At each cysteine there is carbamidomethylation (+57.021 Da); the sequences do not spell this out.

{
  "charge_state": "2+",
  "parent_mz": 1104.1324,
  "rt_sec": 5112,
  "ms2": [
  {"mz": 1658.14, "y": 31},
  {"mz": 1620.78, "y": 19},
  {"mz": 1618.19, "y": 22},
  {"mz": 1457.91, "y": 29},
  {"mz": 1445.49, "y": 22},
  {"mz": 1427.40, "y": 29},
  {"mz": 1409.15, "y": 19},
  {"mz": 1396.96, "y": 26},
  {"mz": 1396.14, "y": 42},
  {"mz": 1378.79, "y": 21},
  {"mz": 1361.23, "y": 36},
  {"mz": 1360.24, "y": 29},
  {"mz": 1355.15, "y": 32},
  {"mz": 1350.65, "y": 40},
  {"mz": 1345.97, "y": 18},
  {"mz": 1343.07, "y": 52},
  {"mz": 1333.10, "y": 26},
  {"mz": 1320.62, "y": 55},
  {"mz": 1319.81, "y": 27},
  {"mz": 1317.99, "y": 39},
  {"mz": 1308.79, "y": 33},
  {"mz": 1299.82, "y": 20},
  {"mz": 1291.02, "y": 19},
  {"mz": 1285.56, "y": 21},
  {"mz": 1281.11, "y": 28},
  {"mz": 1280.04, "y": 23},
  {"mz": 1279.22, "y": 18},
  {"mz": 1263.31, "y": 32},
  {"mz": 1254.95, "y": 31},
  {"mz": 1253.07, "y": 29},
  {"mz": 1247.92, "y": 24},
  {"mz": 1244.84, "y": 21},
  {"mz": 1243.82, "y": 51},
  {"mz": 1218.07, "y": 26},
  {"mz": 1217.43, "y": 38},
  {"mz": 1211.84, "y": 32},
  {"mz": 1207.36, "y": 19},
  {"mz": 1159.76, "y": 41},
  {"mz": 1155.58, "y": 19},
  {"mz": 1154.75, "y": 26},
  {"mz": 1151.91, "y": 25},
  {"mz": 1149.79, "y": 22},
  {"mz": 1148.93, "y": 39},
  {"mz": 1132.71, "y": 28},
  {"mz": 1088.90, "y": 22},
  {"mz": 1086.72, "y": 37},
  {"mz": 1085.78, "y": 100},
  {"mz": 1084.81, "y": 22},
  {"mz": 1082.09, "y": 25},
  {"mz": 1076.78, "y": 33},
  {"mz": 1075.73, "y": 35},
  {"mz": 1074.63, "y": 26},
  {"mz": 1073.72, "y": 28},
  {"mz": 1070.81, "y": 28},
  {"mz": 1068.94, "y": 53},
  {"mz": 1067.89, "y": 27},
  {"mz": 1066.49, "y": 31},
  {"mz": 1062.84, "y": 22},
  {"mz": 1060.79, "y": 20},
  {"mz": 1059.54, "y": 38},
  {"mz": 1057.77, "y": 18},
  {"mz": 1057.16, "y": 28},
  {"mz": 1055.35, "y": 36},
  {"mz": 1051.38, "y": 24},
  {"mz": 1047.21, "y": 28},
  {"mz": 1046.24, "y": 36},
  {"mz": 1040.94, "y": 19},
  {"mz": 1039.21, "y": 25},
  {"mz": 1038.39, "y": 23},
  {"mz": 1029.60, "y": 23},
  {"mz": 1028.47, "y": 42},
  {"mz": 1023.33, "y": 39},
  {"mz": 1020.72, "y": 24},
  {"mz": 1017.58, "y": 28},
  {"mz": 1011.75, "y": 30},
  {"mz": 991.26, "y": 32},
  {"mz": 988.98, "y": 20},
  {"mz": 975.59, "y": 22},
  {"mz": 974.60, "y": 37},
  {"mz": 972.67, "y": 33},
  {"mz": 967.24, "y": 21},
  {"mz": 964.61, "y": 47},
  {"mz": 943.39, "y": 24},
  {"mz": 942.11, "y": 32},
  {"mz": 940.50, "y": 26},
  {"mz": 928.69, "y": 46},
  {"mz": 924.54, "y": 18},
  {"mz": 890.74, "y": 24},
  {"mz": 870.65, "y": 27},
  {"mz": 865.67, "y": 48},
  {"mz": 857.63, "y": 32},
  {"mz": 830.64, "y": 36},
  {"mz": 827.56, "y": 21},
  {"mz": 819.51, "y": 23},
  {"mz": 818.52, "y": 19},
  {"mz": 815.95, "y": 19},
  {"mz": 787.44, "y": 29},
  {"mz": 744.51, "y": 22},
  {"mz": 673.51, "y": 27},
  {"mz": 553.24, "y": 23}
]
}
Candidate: PLLLIAEDVEGEALATLVVNK
Assignment confidence: 0.75
Other candidates: PLLIIAEDVEGEALATLVVNK - 0.20
The I/L forms fit the peaks equally well.
Observed mass: 2206.250 Da
Explained peaks (top candidate):
mz,ion
673.51,y6
744.51,y7
857.63,y8
865.67,b8
928.69,y9
964.61,b9
1057.77,y10
1075.73,b10-H2O
1132.71,b11-H2O
1243.82,y12
1244.84,y12 isotope
1343.07,y13
1350.65,b13
1457.91,y14
1658.14,y16

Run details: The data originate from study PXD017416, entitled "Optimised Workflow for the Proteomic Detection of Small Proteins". Species: Bacillus subtilis subsp. subtilis str. 168. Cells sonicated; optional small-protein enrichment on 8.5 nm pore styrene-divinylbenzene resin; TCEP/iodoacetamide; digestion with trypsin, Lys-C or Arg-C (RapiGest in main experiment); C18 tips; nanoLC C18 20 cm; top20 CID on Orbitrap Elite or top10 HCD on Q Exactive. Sample details: strain: 168 trp+; material: cells (intracellular proteins); extract: Arg-C digest; method: LTQ Orbitrap Elite, CID. The protease used was trypsin. Ions fragmented via CID. Fragment masses are of low resolution, good to about 0.5 m/z.